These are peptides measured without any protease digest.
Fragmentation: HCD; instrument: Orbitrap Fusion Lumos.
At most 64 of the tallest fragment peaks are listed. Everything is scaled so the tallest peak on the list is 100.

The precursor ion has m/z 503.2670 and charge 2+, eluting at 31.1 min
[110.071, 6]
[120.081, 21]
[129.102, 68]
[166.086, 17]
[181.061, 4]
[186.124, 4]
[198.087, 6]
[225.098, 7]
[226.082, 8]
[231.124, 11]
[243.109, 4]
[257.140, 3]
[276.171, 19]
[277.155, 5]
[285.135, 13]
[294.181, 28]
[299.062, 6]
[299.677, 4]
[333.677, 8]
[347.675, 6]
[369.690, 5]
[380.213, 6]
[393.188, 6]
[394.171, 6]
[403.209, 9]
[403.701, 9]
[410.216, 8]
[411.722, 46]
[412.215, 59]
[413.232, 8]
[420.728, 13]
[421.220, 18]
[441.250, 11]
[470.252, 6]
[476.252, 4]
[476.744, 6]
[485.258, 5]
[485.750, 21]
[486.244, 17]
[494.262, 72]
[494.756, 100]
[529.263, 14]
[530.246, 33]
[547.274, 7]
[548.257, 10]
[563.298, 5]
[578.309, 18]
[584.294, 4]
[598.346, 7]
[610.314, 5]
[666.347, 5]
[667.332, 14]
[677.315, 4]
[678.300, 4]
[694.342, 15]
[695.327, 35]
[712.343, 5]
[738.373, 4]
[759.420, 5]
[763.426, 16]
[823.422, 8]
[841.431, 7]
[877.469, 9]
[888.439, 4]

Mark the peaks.
y1 = 166.086; y2 = 294.181; y3 = 441.250; y4 = 578.309; y6 = 763.426; y7 = 877.469; b2 = 243.109; b7++ = 420.728; y2-H2O = 276.171; y2-NH3 = 277.155; b2-H2O = 225.098; b2-NH3 = 226.082; b4-H2O = 410.216; b5-H2O = 547.274; b5-NH3 = 548.257; b6-H2O = 694.342; b6-NH3 = 695.327; b6-H2O++ = 347.675; b7-NH3 = 823.422; b7-H2O++ = 411.722; b7-NH3++ = 412.215; precursor-H2O++ = 494.262; precursor-NH3++ = 494.756; internal-GK = 186.124; internal-HF-CO = 257.140; internal-HF = 285.135; internal-KHF = 413.232; internal-GKHF = 470.252; H immonium = 110.071; F immonium = 120.081

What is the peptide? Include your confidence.
* QNGKHFKF - very strong

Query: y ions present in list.
y1, y2, y3, y4, y6 and y7.

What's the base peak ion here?
The peak at m/z 494.756 is assigned to precursor-NH3++, which represents the whole peptide after loss of ammonia.

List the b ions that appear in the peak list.
b2 and b7.